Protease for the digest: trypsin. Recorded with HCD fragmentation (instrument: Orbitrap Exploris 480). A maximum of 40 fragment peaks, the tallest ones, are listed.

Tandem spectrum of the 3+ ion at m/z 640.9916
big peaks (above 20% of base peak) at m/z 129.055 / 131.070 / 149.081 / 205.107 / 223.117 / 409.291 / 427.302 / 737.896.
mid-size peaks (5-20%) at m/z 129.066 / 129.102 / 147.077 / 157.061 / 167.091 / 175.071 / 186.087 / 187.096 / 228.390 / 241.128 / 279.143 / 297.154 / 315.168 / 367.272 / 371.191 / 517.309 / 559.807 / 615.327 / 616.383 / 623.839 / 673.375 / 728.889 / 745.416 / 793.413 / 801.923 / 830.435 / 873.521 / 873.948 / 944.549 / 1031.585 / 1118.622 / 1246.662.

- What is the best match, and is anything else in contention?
  - SSSGQEVQSSAKEVTQLR (0.99)

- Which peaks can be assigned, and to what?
  y13++ 737.90, a2 147.08, y12++ 673.38, y15++ 830.44, y16++ 873.95, y10 1118.62, b2 175.07, y6 745.42, VQS-H2O internal 297.15, VQS internal 315.17, y11++ 623.84, y11 1246.66, y10++ 559.81, y11-NH3++ 615.33, y9 1031.59, y7 873.52, b2-H2O 157.06, y4 517.31, y5 616.38, y14++ 801.92, y8 944.55, y13-H2O++ 728.89, y14-NH3++ 793.41

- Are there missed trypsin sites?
  Total missed: 1 (after K12).

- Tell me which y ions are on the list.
  y4, y5, y6, y7, y8, y9, y10, y11, y12, y13, y14, y15 and y16.

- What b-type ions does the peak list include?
  b2.

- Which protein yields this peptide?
  Keratin, type I cytoskeletal 9 (KRT9, P35527, Homo sapiens), residues 357 to 374.